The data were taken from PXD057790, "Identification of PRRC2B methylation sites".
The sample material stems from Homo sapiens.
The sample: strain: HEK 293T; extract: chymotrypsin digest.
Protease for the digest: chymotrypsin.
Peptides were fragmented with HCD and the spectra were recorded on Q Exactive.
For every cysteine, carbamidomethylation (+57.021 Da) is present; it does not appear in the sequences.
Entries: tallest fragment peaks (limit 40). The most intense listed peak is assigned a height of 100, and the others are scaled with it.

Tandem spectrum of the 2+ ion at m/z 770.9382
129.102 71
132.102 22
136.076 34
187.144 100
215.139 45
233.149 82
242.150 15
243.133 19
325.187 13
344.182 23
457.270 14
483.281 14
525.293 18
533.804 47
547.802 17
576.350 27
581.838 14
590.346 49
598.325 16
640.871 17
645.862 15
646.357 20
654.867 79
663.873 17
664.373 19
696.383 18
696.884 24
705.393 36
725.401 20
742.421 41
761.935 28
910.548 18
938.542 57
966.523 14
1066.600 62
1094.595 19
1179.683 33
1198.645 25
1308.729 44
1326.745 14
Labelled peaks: 132.102 = y1 | 233.149 = y2 | 1198.645 = y10 | 1326.745 = y11 | 663.873 = y11^2+ | 215.139 = b2 | 742.421 = b6 | 938.542 = b8 | 1066.600 = b9 | 533.804 = b9^2+ | 1179.683 = b10 | 590.346 = b10^2+ | 1308.729 = b11 | 654.867 = b11^2+ | 705.393 = b12^2+ | 344.182 = y3-H2O | 725.401 = b6-NH3 | 525.293 = b9-NH3^2+ | 581.838 = b10-NH3^2+ | 645.862 = b11-H2O^2+ | 646.357 = b11-NH3^2+ | 696.383 = b12-H2O^2+ | 696.884 = b12-NH3^2+ | 187.144 = a2 | 910.548 = a8 | 761.935 = precursor-H2O^2+ | 242.150 = internal QL | 243.133 = internal LE | 325.187 = internal PVQ | 664.373 = y11^2+ M+1
Top hit: TLKNREPVQLETL
Posterior probability: 0.99
Modifications: none | Error: -0.1 ppm | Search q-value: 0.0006 | Protein's organism: Homo sapiens | Cleavage: one end was not made by the enzyme | Order not shown by the fragments: T1-L2, N4-E6, P7-V8